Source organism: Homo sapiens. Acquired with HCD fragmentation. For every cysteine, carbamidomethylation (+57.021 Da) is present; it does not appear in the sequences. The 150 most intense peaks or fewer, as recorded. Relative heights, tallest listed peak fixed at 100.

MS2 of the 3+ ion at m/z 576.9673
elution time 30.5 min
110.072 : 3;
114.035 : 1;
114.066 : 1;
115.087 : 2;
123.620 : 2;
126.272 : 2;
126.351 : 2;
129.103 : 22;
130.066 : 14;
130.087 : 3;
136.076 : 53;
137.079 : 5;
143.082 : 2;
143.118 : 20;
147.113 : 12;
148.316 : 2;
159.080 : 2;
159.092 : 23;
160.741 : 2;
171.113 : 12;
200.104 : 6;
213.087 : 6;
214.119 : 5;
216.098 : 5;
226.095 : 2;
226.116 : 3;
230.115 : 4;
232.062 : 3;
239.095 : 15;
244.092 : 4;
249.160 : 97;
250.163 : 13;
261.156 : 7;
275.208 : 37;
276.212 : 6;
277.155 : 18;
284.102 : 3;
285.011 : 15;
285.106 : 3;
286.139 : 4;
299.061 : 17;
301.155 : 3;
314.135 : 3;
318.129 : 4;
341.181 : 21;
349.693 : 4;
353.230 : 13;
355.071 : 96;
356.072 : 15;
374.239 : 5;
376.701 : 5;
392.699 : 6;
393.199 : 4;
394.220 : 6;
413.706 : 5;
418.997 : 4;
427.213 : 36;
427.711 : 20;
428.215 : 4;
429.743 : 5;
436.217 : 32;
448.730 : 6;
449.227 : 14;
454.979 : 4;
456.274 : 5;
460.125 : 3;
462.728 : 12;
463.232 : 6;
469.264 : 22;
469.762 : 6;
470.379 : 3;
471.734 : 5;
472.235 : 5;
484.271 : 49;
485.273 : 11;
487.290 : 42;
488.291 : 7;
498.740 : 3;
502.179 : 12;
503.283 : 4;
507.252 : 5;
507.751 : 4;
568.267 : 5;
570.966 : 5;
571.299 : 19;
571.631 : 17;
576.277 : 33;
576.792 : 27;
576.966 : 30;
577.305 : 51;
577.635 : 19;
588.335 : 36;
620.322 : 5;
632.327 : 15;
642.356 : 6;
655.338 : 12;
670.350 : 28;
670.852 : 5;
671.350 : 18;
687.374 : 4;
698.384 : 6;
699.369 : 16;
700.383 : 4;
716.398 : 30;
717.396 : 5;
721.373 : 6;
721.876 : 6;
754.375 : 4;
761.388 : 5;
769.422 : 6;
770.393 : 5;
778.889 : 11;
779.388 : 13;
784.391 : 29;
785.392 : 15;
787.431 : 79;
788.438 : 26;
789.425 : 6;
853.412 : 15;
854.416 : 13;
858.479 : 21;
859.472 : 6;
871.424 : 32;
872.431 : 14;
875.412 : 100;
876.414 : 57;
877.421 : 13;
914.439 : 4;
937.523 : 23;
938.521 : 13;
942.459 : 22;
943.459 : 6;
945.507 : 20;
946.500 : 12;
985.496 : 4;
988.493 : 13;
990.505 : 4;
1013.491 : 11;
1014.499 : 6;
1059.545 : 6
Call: RPVMWNSAAQTPDKK
Assignment confidence: confident, 99%
Alternatives: none
Modifications: none; Calculated mass: 1727.8777 Da; Cleavages seen: 11 of 14; Organism: Homo sapiens; Measured neutral mass: 1727.880 Da; Order not fixed by the main ion series: R1-V3, P12-D13
Fragment ions:
787.43,y7+
577.31,prec+++ isotope
484.27,b4+
487.29,y4+
275.21,y2+
427.21,b7-H2O++
588.34,y5+
871.42,b7+
436.22,b7++
576.97,prec+++
716.40,y6+
784.39,b6+
670.35,b5+
788.44,y7+ isotope
159.09,imm(W)
942.46,b8+
129.10,y1-H2O+
341.18,int(PDK)
858.48,y8+
945.51,y9+
427.71,b7-H2O++ isotope
577.64,prec+++ 2nd isotope
571.30,prec-NH3+++
671.35,b5+ isotope
571.63,prec-NH3+++ isotope
699.37,y6-NH3+
853.41,b7-H2O+
785.39,b6+ isotope
872.43,b7+ isotope
353.23,b3+
854.42,b7-H2O+ isotope
462.73,b8-H2O++
147.11,y1+
485.27,b4+ isotope
1013.49,b9+
488.29,y4+ isotope
642.36,a5+
392.70,b6++
394.22,y7++
213.09,int(PD)
769.42,y7-H2O+
698.38,y6-H2O+
276.21,y2+ isotope
463.23,b8-H2O++ isotope
943.46,b8+ isotope
200.10,int(AQ)
1014.50,b9+ isotope
1059.55,y10+
456.27,a4+
717.40,y6+ isotope
429.74,y8++
507.25,b9++
471.73,b8++
570.97,prec-H2O+++
472.24,b8++ isotope
428.22,b7-H2O++ 2nd isotope
349.69,y6-H2O++
507.75,b9++ isotope
318.13,int(MW)
230.12,int(QT)
393.20,b6++ isotope
314.14,int(TPD)
498.74,b9-NH3++
130.09,y1-NH3+
143.08,int(AA)
115.09,int(AA-CO)